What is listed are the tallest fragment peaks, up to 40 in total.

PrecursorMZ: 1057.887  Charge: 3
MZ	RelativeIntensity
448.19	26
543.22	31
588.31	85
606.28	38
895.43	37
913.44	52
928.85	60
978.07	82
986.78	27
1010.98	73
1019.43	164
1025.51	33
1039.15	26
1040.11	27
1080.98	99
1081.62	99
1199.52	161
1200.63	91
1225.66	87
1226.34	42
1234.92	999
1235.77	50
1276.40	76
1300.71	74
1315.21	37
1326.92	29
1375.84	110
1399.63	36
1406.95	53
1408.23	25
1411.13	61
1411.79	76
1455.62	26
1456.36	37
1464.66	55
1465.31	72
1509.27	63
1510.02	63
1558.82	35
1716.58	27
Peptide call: GPPVATT[Phospho]PPLPPHLSAEETPLFLADSVIPK (prob. 80%) / GPPVAT[Phospho]TPPLPPHLSAEETPLFLADSVIPK (prob. 10%)
Localization is not certain.
Protein's organism: Mus musculus
Measured neutral mass: 3170.639 Da
Assigned peaks, assuming the first:
  543.22 y5
  1199.52 y11
  1300.71 y12
  1558.82 y14
  1080.98 y20²⁺
  1234.92 y23²⁺
  1375.84 y25²⁺
  1411.13 y26²⁺
  1039.15 y29³⁺
  1315.21 b25²⁺
  1408.23 b27²⁺
  1225.66 y23-H2O²⁺
  1276.40 y24-H3PO4²⁺
  1326.92 y25-H3PO4²⁺
  606.28 b7-H3PO4
  913.44 b10-H3PO4
  978.07 b19-H2O²⁺
  1200.63 y11 iso1

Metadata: The biological material was derived from Mus musculus. Digestion protease: trypsin. The peptide ions were fragmented by CID; the mass spectrometer was LTQ Orbitrap. MS2 resolution: low (0.5 m/z tolerance).